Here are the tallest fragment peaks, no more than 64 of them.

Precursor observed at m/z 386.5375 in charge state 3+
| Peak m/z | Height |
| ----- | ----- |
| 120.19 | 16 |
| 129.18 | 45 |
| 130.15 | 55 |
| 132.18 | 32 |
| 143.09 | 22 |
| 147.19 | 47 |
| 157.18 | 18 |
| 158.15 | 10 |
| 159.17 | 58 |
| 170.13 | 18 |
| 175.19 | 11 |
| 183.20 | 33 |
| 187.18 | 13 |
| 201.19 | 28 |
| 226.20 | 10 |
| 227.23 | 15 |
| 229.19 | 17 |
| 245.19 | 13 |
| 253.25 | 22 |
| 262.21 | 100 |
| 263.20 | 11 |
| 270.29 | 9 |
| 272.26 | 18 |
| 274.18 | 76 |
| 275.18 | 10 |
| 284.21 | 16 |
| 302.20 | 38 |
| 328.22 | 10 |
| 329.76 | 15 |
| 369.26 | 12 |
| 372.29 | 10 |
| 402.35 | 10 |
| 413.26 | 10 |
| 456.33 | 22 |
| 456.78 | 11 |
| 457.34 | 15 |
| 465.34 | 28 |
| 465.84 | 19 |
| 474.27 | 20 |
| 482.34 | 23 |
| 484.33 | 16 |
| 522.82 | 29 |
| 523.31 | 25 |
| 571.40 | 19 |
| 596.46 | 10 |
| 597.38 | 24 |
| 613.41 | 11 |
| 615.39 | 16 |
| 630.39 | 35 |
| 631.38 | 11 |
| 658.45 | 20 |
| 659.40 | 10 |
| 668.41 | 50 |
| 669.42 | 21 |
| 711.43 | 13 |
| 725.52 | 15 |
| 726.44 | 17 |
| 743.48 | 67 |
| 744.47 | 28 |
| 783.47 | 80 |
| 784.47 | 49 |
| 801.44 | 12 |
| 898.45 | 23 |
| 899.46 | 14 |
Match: LDWIRPDDK
Match confidence: 99%
Molecular formula: C52H80N14O16
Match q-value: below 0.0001
From protein: DNA-directed RNA polymerase subunit beta (Nmar_0347, A9A459)
Protein positions: 327-335
Organism: Nitrosopumilus maritimus
Explained peaks: 129.18 y1-H2O, 147.19 y1, 159.17 immonium W, 201.19 a2, 229.19 b2, 245.19 y2-NH3, 262.21 y2, 372.29 y6(2+), 465.34 y7(2+), 474.27 y4, 522.82 y8(2+), 630.39 y5, 631.38 y5 iso1, 743.48 y6, 744.47 y6 iso1

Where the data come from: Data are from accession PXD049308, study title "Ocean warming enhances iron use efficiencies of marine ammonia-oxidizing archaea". Sample species: Nitrosopumilus maritimus SCM1. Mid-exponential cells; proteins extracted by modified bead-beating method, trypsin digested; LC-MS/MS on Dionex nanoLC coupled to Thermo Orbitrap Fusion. Conditions of this sample: strain: SCM1; material: whole cells; medium: trace metal clean medium with 1 mM ammonia. Digestion protease: trypsin. What were the spectra measured on? Orbitrap Fusion. Fragment tolerance: 0.5 m/z.